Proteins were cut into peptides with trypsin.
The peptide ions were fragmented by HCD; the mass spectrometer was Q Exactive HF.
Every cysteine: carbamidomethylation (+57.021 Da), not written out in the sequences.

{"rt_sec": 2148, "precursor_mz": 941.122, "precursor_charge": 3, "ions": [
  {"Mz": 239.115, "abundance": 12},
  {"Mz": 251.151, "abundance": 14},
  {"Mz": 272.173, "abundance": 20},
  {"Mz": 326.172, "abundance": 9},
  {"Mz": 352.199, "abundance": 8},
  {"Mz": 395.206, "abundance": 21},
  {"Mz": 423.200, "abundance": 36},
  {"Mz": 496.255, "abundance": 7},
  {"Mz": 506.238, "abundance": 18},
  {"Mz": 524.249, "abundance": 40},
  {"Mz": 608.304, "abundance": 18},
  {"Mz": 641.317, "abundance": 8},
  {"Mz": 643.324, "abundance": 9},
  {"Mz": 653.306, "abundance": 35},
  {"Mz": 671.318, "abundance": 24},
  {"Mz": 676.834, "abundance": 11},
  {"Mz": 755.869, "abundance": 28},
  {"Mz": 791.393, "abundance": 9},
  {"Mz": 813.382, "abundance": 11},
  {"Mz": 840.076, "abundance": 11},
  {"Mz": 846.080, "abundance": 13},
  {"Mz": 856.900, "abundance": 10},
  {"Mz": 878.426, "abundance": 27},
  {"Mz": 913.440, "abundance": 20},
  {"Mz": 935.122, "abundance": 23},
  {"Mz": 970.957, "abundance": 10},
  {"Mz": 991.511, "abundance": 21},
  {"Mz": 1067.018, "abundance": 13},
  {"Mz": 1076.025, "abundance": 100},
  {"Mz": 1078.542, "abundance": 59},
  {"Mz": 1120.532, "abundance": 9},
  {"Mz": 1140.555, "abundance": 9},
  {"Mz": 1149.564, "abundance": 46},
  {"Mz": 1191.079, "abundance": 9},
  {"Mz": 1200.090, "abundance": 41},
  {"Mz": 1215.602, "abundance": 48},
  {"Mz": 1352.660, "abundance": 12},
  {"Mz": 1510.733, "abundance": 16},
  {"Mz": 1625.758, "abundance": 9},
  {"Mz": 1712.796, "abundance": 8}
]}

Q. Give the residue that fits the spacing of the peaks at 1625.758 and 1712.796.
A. Observed difference: 87.038. Matching residue: serine (S). Residue mass: 87.032.

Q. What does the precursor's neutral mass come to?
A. 2820.344 Da, which is the difference m/z − 1.00728 multiplied by 3.

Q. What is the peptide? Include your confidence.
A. GDIHTFPLDLSN[Deamidated]SAHHSLSSMMAVPR
Estimated confidence: 0.99

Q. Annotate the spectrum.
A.
1076.03 → y(20)++
1078.54 → y(10)+
1215.60 → y(11)+
1149.56 → y(21)++
1200.09 → y(22)++
524.25 → b(5)+
423.20 → b(4)+
653.31 → b(6)-H2O+
755.87 → y(14)++
878.43 → y(8)+
671.32 → b(6)+
935.12 → parent-H2O+++
395.21 → a(4)+
991.51 → y(9)+
272.17 → y(2)+
913.44 → y(17)++
608.30 → y(11)++
506.24 → b(5)-H2O+
1510.73 → y(14)+
251.15 → internal-IH
1067.02 → y(20)-H2O++
846.08 → y(23)+++
1352.66 → y(12)+
239.12 → internal-HT
813.38 → y(15)++
676.83 → y(12)++
970.96 → y(18)++
856.90 → y(16)++
1625.76 → y(15)+
791.39 → y(7)+
1191.08 → y(22)-H2O++
643.32 → a(6)+
326.17 → internal-PLD
1140.56 → y(21)-H2O++
352.20 → internal-IHT
641.32 → internal-PLDLSN[Deamidated]
1712.80 → y(16)+
496.26 → y(9)++